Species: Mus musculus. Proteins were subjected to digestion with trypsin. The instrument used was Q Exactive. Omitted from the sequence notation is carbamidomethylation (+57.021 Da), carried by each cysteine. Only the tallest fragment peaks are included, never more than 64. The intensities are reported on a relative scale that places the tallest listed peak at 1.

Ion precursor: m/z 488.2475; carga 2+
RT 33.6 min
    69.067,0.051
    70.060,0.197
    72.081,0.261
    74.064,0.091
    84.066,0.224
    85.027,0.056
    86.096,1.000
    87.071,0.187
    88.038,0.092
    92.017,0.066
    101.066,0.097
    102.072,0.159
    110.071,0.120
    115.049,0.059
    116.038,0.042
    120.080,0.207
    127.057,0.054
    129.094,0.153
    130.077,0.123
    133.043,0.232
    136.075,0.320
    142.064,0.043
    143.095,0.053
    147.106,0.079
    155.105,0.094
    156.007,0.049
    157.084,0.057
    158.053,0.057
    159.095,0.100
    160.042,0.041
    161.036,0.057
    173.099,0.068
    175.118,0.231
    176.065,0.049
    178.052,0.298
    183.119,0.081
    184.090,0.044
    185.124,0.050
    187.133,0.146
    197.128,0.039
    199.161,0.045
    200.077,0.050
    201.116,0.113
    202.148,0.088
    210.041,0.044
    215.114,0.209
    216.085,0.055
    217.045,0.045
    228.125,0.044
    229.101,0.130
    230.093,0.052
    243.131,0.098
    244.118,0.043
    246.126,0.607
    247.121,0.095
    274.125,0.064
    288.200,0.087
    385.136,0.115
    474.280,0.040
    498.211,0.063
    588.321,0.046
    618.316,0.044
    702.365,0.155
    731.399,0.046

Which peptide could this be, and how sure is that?
CLNNWLR (confidence 99%)

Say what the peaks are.
175.118 y1 +R
288.200 y2 +L
474.280 y3 +W
588.321 y4 +N
702.365 y5 +N
133.043 a1
246.126 a2
86.096 imm(L/I)